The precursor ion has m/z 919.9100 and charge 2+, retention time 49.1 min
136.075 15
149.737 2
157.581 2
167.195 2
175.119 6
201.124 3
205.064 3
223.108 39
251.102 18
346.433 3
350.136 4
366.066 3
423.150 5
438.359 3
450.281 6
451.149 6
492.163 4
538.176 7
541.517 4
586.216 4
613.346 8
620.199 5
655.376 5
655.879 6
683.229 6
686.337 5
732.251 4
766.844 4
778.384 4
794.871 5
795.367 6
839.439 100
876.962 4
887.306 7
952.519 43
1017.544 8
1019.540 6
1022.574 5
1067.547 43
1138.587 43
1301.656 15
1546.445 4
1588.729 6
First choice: SYGDDYADLPEYFKR [0.99]
Modified residues: none
Molecular formula: C84H115N19O28
Calculated monoisotopic mass: 1837.8159 Da
Explained intensity: 80%
Cleavages seen: 10 of 14
Taxon: Homo sapiens
Precursor neutral mass: 1837.805 Da
What each peak is: 839.44 -> y6, 952.52 -> y7, 1138.59 -> y9, 1067.55 -> y8, 223.11 -> a2, 251.10 -> b2, 136.08 -> immonium Y, 1301.66 -> y10, 613.35 -> y4, 538.18 -> b5, 887.31 -> b8, 451.15 -> internal-YGDD, 175.12 -> y1, 795.37 -> y13++ isotope, 450.28 -> y3, 683.23 -> b6-H2O, 1588.73 -> y13, 794.87 -> y13++, 423.15 -> b4, 350.14 -> internal-DYA

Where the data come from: The sample under study is from Homo sapiens. The experiment used HCD for fragmentation.